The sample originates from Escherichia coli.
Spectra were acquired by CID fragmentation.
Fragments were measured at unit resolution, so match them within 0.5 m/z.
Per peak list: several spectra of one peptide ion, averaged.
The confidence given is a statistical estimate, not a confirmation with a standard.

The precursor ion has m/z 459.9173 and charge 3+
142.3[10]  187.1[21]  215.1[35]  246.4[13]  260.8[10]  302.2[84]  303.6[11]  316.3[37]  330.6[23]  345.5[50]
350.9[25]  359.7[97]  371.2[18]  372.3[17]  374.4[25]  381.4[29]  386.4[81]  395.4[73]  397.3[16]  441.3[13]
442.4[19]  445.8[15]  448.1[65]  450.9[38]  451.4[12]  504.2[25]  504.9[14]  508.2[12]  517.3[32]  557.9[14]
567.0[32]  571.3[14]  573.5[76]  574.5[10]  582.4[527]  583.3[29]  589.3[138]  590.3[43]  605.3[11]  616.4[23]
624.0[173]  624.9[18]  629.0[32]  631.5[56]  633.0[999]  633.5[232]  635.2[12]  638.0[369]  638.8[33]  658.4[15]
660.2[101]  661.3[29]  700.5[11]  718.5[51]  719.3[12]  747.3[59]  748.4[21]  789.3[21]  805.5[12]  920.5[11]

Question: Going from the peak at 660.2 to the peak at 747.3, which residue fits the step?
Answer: They sit 87.1 apart, and that matches serine (S) (residue mass 87.0).

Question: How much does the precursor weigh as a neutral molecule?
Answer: Taking the proton mass 1.00728 off the m/z and then multiplying by 3 gives 1376.730 Da.

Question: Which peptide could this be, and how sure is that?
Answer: ITRPYSAEDVVK 99%

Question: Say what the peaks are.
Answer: y5 at 589.3, y6 +A at 660.2, y6++ at 330.6, y7 +S at 747.3, y7++ at 374.4, y9++ +PY at 504.2, y10++ +R at 582.4, y11++ +T at 633.0, b2 +IT at 215.1, b5 +RPY at 631.5, b5++ at 316.3, b6 +S at 718.5, b6++ at 359.7, b7 +A at 789.3, b7++ at 395.4, b9++ +ED at 517.3, b10++ +V at 567.0, b11++ +V at 616.4, y11-H2O++ at 624.0, b7-H2O++ at 386.4, a2 at 187.1, y5 iso1 at 590.3, y6 iso1 at 661.3, y7 iso1 at 748.4

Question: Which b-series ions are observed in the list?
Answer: b2, b5, b6, b7, b9, b10 and b11.

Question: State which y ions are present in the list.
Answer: y5, y6, y7, y9, y10 and y11.

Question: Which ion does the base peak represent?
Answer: What appears at m/z 633.0 is y11++, namely the last 11 residues (TRPYSAEDVVK), charge 2+.